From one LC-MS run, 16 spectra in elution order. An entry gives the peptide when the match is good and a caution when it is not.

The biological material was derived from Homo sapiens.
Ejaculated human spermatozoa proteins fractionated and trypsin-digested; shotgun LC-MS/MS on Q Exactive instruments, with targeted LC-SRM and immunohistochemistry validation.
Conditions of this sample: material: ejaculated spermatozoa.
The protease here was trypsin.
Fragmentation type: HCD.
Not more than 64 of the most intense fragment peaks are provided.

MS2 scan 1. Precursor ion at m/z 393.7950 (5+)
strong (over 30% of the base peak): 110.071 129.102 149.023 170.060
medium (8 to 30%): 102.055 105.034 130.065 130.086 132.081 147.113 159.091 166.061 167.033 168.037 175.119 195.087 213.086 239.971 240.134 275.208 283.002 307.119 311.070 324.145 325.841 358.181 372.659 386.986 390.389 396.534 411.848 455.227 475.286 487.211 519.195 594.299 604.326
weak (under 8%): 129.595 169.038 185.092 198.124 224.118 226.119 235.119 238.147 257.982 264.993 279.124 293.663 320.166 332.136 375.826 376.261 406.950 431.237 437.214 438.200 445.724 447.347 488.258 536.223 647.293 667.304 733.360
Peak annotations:
147.113	y1+ +K
275.208	y2+ +K
475.286	y4+ +AE
238.147	y4++
604.326	y5+ +E
431.237	y7++ +KE
488.258	y8++ +N
325.841	y8+++
594.299	y10++ +PD
396.534	y10+++
324.145	b2+ +WH
536.223	b4+ +PD
129.102	y1-H2O+
130.086	y1-NH3+
129.595	y2-NH3++
293.663	y5-H2O++
358.181	y6-H2O++
647.293	b5-NH3+
487.211	b8-NH3++
390.389	precursor-NH3^5
455.227	int(PDKN)
667.304	int(PDKNPD)
102.055	E immonium
110.071	H immonium
159.091	W immonium
Candidate: WHPDKNPDNKEEAEKK
Probability correct: 99%
Alternative assignments: none
Error: -0.1 ppm
Measured neutral mass: 1963.939 Da

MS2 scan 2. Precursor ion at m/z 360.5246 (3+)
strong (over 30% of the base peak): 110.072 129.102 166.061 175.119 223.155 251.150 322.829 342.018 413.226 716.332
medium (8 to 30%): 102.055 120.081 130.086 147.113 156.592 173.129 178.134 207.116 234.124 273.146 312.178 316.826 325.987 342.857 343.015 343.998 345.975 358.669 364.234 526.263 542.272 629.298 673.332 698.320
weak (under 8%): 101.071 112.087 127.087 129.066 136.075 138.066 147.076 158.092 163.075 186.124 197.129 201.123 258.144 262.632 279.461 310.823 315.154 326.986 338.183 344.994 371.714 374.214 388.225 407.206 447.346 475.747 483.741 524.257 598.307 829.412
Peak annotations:
175.119	y1+ +R
312.178	y2+ +H
156.592	y2++
413.226	y3+ +T
207.116	y3++
542.272	y4+ +E
629.298	y5+ +S
315.154	y5++
716.332	y6+ +S
358.669	y6++
829.412	y7+ +L
483.741	y8++ +H
322.829	y8+++
251.150	b2+ +IH
364.234	b3+ +L
158.092	y1-NH3+
524.257	y4-H2O+
262.632	y4-H2O++
698.320	y6-H2O+
223.155	a2+
173.129	int(LS-CO)
201.123	int(LS)
338.183	int(HLS)
102.055	E immonium
110.072	H immonium
112.087	R-NH3 immonium
Candidate: IHLSSETHR
Probability correct: 99%
Alternative assignments: none
Error: +0.0 ppm
Measured neutral mass: 1078.552 Da

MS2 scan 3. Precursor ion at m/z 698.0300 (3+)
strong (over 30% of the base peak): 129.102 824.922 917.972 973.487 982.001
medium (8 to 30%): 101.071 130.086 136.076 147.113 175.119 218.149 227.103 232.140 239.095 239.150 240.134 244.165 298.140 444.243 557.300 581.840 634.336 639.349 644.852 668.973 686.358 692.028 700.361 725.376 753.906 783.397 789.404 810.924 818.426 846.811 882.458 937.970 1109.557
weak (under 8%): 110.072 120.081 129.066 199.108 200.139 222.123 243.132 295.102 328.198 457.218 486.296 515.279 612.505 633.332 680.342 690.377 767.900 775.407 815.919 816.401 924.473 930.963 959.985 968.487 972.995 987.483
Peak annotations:
147.113	y1+ +K
218.149	y2+ +A
444.243	y4+ +PE
515.279	y5+ +A
700.361	y7+ +GQ
968.487	y18++
581.840	b10++
639.349	b11++ +D
725.376	b13++ +DG
789.404	b14++ +Q
824.922	b15++ +A
937.970	b17++ +PE
973.487	b18++ +A
129.102	y1-H2O+
130.086	y1-NH3+
200.139	y2-H2O+
959.985	y18-NH3++
175.119	b3-H2O++
815.919	b15-H2O++
816.401	b15-NH3++
692.028	precursor-H2O+++
298.140	int(APE)
101.071	Q immonium
Candidate: RPLRPQVVTDDDGQAPEAK
Probability correct: 90%
Alternative assignments: none
Error: -1.3 ppm
Measured neutral mass: 2091.068 Da

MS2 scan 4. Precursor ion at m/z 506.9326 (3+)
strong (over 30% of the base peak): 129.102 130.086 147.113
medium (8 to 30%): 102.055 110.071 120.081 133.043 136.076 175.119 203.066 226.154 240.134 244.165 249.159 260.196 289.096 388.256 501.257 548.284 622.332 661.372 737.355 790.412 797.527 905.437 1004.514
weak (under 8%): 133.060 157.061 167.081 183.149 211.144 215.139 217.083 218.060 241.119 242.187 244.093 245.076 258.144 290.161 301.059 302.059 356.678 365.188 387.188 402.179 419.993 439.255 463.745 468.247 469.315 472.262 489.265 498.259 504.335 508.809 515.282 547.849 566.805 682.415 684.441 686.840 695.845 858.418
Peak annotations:
147.113	y1+ +K
260.196	y2+ +L
388.256	y4+ +GA
548.284	y5+ +C(cam)
661.372	y6+ +L
790.412	y7+ +E
905.437	y8+ +D
1004.514	y9+ +V
566.805	y10++ +K
695.845	y12++ +EE
258.144	b2+ +KE
387.188	b3+ +E
515.282	b4+ +K
365.188	b6++ +VD
858.418	b7+ +E
686.840	b12++
129.102	y1-H2O+
130.086	y1-NH3+
242.187	y2-H2O+
240.134	b2-H2O+
241.119	b2-NH3+
498.259	b4-NH3+
356.678	b6-NH3++
501.257	precursor-NH3+++
217.083	int(DE-CO)
218.060	int(C(cam)G)
245.076	int(DE)
289.096	int(C(cam)GA)
402.179	int(LC(cam)GA)
102.055	E immonium
133.043	C(cam) immonium
Candidate: KEEKVDELC(cam)GALK
Probability correct: 99%
Alternative assignments: none
Error: +0.0 ppm
Measured neutral mass: 1517.776 Da

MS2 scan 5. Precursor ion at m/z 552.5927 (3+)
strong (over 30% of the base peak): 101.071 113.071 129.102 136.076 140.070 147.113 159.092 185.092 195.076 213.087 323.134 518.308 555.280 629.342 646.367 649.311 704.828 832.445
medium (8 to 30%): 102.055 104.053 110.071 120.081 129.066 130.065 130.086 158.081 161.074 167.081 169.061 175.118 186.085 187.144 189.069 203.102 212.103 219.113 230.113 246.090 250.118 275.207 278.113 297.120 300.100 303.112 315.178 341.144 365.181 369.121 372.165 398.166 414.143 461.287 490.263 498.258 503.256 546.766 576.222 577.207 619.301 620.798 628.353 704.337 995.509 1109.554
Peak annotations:
147.113	y1+ +K
275.207	y2+ +K
461.287	y3+ +W
518.308	y4+ +G
646.367	y5+ +Q
832.445	y6+ +W
995.509	y7+ +Y
498.258	y7++
1109.554	y8+ +N
555.280	y8++
620.798	y9++ +M
649.311	y10++ +G
129.102	y1-H2O+
130.086	y1-NH3+
629.342	y5-NH3+
546.766	y8-NH3++
704.828	y11-NH3++
213.087	b2-H2O+
341.144	b3-H2O+
398.166	b4-H2O+
102.055	a1+
203.102	a2+
161.074	int(GM-CO)
186.085	int(QG)
189.069	int(GM)
212.103	int(TQ-H2O)
230.113	int(TQ)
246.090	int(MN)
250.118	int(NY-CO)
278.113	int(NY)
303.112	int(GMN)
372.165	int(WQG)
101.071	Q immonium
104.053	M immonium
136.076	Y immonium
159.092	W immonium
Candidate: ETQGMNYWQGWKK
Probability correct: 99%
Alternative assignments: none
Error: +0.0 ppm
Measured neutral mass: 1654.756 Da

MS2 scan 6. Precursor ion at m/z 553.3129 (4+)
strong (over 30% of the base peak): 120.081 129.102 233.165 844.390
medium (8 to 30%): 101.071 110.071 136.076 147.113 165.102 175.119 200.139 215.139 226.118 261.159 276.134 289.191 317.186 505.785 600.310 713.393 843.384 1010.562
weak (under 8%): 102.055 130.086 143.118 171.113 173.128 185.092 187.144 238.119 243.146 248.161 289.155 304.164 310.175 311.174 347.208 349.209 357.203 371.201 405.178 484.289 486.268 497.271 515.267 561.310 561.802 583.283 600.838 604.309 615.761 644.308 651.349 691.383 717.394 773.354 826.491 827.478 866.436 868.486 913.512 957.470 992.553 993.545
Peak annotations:
147.113	y1+ +K
248.161	y2+ +T
349.209	y3+ +T
486.268	y4+ +H
600.310	y5+ +N
713.393	y6+ +L
357.203	y6++
913.512	y8+ +SL
1010.562	y9+ +P
505.785	y9++
868.486	y15++
200.139	b2+ +AK
347.208	b3+ +F
604.309	b5+ +QE
717.394	b6+ +L
600.838	b10++
129.102	y1-H2O+
130.086	y1-NH3+
583.283	y5-NH3+
992.553	y9-H2O+
993.545	y9-NH3+
497.271	y9-NH3++
165.102	b3-H2O++
371.201	int(NKQ)
405.178	int(FQE)
484.289	int(LNKQ)
101.071	Q immonium
102.055	E immonium
110.071	H immonium
120.081	F immonium
Candidate: AKFQELLNKQPSLLNHTTK
Probability correct: 99%
Alternative assignments: none
Error: +0.3 ppm
Measured neutral mass: 2209.222 Da

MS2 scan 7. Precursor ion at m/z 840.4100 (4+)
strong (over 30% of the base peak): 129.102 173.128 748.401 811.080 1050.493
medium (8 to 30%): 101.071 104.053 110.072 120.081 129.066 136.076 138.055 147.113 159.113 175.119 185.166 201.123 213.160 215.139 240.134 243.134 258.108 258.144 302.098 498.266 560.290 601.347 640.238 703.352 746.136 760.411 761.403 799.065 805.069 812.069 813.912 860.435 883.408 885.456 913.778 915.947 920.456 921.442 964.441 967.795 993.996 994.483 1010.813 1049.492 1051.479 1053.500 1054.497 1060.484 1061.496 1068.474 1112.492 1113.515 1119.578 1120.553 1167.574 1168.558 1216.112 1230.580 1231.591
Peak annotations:
175.119	y1+ +R
748.401	y6+
885.456	y7+ +H
1119.578	y9+ +PH
560.290	y9++
703.352	y13++
915.947	y17++
993.996	y19++ +GV
1167.574	y22++ +PIH
1216.112	y23++ +P
811.080	y23+++
967.795	y26+++ +YC(cam)F
1010.813	y27+++ +E
1053.500	y29+++ +GA
201.123	b2+ +TV
258.144	b3+ +G
1049.492	b20++
240.134	b3-H2O+
173.128	a2+
129.066	int(GA)
215.139	int(LE-CO)
243.134	int(LE)
258.108	int(EQ)
601.347	int(PPIHGV)
101.071	Q immonium
110.072	H immonium
120.081	F immonium
136.076	Y immonium
Candidate: TVGAEYC(cam)FPPIHGVPAEQGSAAPHHPFSLER
Probability correct: 90%
Alternative assignments: none
Error: +3.6 ppm
Measured neutral mass: 3357.611 Da

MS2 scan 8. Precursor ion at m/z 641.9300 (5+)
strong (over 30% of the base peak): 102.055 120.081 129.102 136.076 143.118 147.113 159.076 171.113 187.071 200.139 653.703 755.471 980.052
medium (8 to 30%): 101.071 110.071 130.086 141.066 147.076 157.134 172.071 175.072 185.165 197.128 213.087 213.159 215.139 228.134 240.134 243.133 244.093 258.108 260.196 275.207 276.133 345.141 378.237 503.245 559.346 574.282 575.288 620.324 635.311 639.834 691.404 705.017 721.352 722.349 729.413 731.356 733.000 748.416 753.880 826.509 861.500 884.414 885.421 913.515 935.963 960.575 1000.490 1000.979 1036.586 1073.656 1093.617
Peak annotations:
147.113	y1+ +K
275.207	y2+ +K
620.324	y5+ +DTE
748.416	y6+ +K
861.500	y7+ +I
960.575	y8+ +V
1073.656	y9+ +I
980.052	y17++
653.703	y17+++
1036.586	y18++ +L
691.404	y18+++
1093.617	y19++ +N
729.413	y19+++
187.071	b2+ +DA
258.108	b3+ +A
345.141	b4+ +S
129.102	y1-H2O+
130.086	y1-NH3+
159.076	a2+
102.055	E immonium
Candidate: DAASSSSEGN(deam)LNLGSLEEKEIIVIKDTEKK
Probability correct: 75%
Alternative assignments: DAASSSSEGNLN(deam)LGSLEEKEIIVIKDTEKK, 10%; DAASSSSEGNLNLGSLEEKEIIVIKDTEKK with an M+1 precursor, 5%
Measured neutral mass: 3204.614 Da

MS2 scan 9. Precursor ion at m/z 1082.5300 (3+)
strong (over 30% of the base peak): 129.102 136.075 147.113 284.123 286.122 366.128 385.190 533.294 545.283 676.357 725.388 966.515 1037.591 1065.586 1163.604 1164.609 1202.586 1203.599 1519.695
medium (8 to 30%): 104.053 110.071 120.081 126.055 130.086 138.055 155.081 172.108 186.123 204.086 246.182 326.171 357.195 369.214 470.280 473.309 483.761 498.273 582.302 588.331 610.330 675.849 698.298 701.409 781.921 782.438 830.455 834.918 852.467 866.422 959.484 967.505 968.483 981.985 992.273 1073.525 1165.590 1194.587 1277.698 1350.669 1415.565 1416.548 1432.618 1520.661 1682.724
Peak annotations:
147.113	y1+ +K
246.182	y2+ +V
473.309	y4+ +NI
588.331	y5+ +D
701.409	y6+ +I
830.455	y7+ +E
1202.586	y10+ +ENE
1432.618	y12+ +DD
1519.695	y13+ +S
1682.724	y14+ +Y
1350.669	y24++
545.283	b5+
852.467	b8+ +PPI
966.515	b9+ +N
483.761	b9++
1065.586	b10+ +V
533.294	b10++
610.330	b12++ +PG
675.849	b13++ +M
725.388	b14++ +V
781.921	b15++ +L
129.102	y1-H2O+
130.086	y1-NH3+
1037.591	a10+
155.081	int(PG)
286.122	int(PGM)
366.128	int(YSD)
385.190	int(VPGM)
498.273	int(PGMVL)
104.053	M immonium
120.081	F immonium
136.075	Y immonium
1203.599	y10+ iso1
Candidate: SGRPFPPINVPGMVLYSDDENEEIDNIVK with an M+1 precursor
Probability correct: 90%
Alternative assignments: none
Measured neutral mass: 3244.568 Da (M+1 peak)

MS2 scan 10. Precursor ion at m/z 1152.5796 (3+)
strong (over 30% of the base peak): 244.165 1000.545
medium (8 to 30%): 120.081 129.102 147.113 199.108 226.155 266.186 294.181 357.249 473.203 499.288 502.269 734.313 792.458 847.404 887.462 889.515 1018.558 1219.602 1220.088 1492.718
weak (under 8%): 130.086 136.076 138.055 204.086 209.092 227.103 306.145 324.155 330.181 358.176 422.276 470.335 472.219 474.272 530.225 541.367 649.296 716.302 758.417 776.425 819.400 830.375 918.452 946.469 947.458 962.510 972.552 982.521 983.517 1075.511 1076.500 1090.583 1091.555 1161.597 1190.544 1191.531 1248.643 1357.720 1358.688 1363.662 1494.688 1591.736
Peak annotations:
147.113	y1+ +K
244.165	y2+ +P
357.249	y3+ +I
470.335	y4+ +L
541.367	y5+ +A
962.510	y8+ +NC(cam)F
1090.583	y9+ +Q
1161.597	y10+ +A
1248.643	y11+ +S
1363.662	y12+ +D
1492.718	y13+ +E
1219.602	y22++
227.103	b2+ +EP
324.155	b3+ +P
776.425	b7+
1018.558	b9+ +EL
982.521	b18++
129.102	y1-H2O+
130.086	y1-NH3+
226.155	y2-H2O+
946.469	y17-NH3++
209.092	b2-H2O+
306.145	b3-H2O+
502.269	b5-H2O+
758.417	b7-H2O+
887.462	b8-H2O+
1000.545	b9-H2O+
1357.720	b12-H2O+
1358.688	b12-NH3+
199.108	a2+
294.181	int(PPV)
358.176	int(PPY)
422.276	int(PPVK)
473.203	int(PPYN(deam))
499.288	int(KQEL)
530.225	int(PPYN(deam)G)
120.081	F immonium
136.076	Y immonium
Candidate: EPPPVKQELPPYN(deam)GFGLVEDSAQNC(cam)FALIPK
Probability correct: 99%
Alternative assignments: none
Error: +1.5 ppm
Measured neutral mass: 3454.717 Da

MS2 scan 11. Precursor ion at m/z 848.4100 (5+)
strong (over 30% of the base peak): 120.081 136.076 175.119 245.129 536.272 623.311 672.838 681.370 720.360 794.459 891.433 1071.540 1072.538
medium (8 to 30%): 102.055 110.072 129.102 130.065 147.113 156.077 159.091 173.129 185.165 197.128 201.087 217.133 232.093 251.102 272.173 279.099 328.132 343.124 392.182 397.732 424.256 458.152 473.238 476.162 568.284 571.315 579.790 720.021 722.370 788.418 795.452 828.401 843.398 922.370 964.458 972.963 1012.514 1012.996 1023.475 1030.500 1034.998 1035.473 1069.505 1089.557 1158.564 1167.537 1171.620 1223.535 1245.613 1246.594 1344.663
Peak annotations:
175.119	y1+ +R
788.418	y7+
1071.540	y10+ +PAD
536.272	y10++
1158.564	y11+ +S
579.790	y11++
1245.613	y12+ +S
623.311	y12++
1344.663	y13+ +V
672.838	y13++
722.370	y14++ +V
568.284	b5+
681.370	b6+ +I
794.459	b7+ +I
397.732	b7++
1072.538	b9+ +YD
1171.620	b10+ +V
201.087	int(AE)
217.133	int(FP-CO)
245.129	int(FP)
251.102	int(YD-CO)
279.099	int(YD)
392.182	int(IYD)
102.055	E immonium
110.072	H immonium
120.081	F immonium
136.076	Y immonium
Candidate: HGYPLIIYDVFPDAC(cam)KEFQDAGEQVVSSPADVAEKADR with an M+1 precursor
Probability correct: 90%
Alternative assignments: none
Measured neutral mass: 4237.014 Da (M+1 peak)

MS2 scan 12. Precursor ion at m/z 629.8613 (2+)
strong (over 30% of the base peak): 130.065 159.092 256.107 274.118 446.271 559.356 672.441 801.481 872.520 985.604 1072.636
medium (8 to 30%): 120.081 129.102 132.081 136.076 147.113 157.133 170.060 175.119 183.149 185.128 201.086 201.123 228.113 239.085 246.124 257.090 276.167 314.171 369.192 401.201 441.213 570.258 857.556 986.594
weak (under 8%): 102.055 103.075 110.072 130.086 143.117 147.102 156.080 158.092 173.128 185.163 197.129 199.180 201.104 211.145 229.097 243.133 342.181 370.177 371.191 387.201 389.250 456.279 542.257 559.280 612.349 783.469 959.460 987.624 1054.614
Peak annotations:
175.119	y1+ +R
276.167	y2+ +T
389.250	y3+ +I
446.271	y4+ +G
559.356	y5+ +I
672.441	y6+ +I
801.481	y7+ +E
872.520	y8+ +A
985.604	y9+ +L
1072.636	y10+ +S
274.118	b2+ +WS
387.201	b3+ +L
158.092	y1-NH3+
783.469	y7-H2O+
256.107	b2-H2O+
369.192	b3-H2O+
246.124	a2+
157.133	int(LA-CO)
173.128	int(SL-CO)
185.128	int(LA)
201.086	int(AE)
201.123	int(SL)
243.133	int(EI)
314.171	int(LAE)
401.201	int(SLAE)
102.055	E immonium
159.092	W immonium
Candidate: WSLAEIIGITR
Probability correct: 99%
Alternative assignments: none
Error: -0.1 ppm
Measured neutral mass: 1257.708 Da

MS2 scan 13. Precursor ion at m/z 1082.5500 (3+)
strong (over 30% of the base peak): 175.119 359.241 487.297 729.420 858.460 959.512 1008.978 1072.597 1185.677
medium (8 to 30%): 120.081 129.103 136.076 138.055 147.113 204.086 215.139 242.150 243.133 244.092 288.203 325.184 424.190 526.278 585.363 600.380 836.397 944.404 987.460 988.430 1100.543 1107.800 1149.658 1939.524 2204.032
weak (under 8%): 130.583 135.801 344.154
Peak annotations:
175.119	y1+ +R
288.203	y2+ +I
359.241	y3+ +A
487.297	y4+ +Q
600.380	y5+ +L
729.420	y6+ +E
858.460	y7+ +E
959.512	y8+ +T
1072.597	y9+ +L
1185.677	y10+ +I
215.139	b2+ +LT
987.460	b9+
1100.543	b10+ +L
242.150	int(LQ)
243.133	int(LE)
244.092	int(QD)
Candidate: LTLQDTEDALSQDQLEQMILTEELQAIR with an M+1 precursor
Probability correct: 90%
Alternative assignments: none
Measured neutral mass: 3244.628 Da (M+1 peak)

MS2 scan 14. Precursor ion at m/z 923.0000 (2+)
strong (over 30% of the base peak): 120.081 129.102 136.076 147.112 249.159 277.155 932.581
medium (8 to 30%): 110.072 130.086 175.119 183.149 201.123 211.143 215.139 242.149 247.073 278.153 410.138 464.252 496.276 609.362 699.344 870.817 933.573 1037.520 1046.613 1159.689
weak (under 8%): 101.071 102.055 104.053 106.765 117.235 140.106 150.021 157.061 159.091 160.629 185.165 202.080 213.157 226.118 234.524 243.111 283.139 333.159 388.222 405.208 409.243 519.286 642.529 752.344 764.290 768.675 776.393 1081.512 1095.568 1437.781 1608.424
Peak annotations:
147.112	y1+ +K
409.243	y3+ +YV
496.276	y4+ +S
609.362	y5+ +L
932.581	y8+ +PLI
1046.613	y9+ +N
1159.689	y10+ +L
1437.781	y12+ +DY
277.155	b2+ +YL
129.102	y1-H2O+
130.086	y1-NH3+
249.159	a2+
183.149	int(PL-CO)
201.123	int(LS)
211.143	int(PL)
247.073	int(MD)
410.138	int(MDY)
104.053	M immonium
136.076	Y immonium
Candidate: YLMDYLNPLILSYVK
Probability correct: 99%
Alternative assignments: none
Error: +3.3 ppm
Measured neutral mass: 1843.985 Da

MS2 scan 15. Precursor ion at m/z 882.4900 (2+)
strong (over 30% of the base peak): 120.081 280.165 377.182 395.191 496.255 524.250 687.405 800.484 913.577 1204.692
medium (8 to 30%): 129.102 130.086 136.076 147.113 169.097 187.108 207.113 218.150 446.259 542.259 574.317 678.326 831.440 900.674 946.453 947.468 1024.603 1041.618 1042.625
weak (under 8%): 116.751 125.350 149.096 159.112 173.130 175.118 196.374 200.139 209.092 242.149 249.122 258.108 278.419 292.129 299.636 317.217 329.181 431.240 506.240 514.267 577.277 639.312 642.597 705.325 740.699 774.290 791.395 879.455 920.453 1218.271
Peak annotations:
147.113	y1+ +K
218.150	y2+ +A
317.217	y3+ +V
446.259	y4+ +E
574.317	y5+ +Q
687.405	y6+ +L
800.484	y7+ +L
913.577	y8+ +L
1041.618	y9+ +Q
1204.692	y10+ +Y
129.102	y1-H2O+
130.086	y1-NH3+
200.139	y2-H2O+
1024.603	y9-NH3+
209.092	b2-NH3+
395.191	b4-NH3+
542.259	b5-NH3+
705.325	b6-NH3+
946.453	b8-NH3+
159.112	int(VS-CO)
169.097	int(VS-H2O)
187.108	int(VS)
242.149	int(QL)
258.108	int(QE)
292.129	int(YQ)
120.081	F immonium
136.076	Y immonium
1042.625	y9+ iso1
Candidate: QPVSFYQLLLQEVAK with an M+1 precursor
Probability correct: 85%
Alternative assignments: none of these, 15%
Measured neutral mass: 1762.965 Da (M+1 peak)

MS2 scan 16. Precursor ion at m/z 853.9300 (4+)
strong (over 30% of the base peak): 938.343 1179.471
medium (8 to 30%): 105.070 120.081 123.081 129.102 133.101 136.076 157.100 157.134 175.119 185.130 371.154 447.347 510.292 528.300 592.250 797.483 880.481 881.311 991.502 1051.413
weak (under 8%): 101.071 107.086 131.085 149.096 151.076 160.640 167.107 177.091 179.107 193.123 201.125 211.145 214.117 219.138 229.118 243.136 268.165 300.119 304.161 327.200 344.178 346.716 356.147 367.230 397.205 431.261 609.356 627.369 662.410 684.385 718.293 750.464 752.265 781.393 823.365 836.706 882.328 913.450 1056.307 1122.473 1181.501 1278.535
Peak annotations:
175.119	y1+ +R
304.161	y2+ +E
592.250	y4+ +C(cam)Q
881.311	y6+ +EC(cam)
938.343	y7+ +G
1051.413	y8+ +L
1122.473	y9+ +A
1179.471	y10+ +G
1278.535	y11+ +V
185.130	b2+ +AI
528.300	b5+ +ETL
627.369	b6+ +V
684.385	b7+ +G
797.483	b8+ +L
397.205	b4-H2O+
510.292	b5-H2O+
609.356	b6-H2O+
157.134	a2+
201.125	int(EV-CO)
229.118	int(EV)
327.200	int(VVGA)
344.178	int(IET)
356.147	int(PEE)
101.071	Q immonium
Candidate: AIETLVGLLTDQPEEVLVN(deam)VVGALGEC(cam)C(cam)QER
Probability correct: 50%
Alternative assignments: AIETLVGLLTDQ(deam)PEEVLVNVVGALGEC(cam)C(cam)QER, 35%; none of these, 15%
The doubt is over which residue is modified.
Measured neutral mass: 3411.691 Da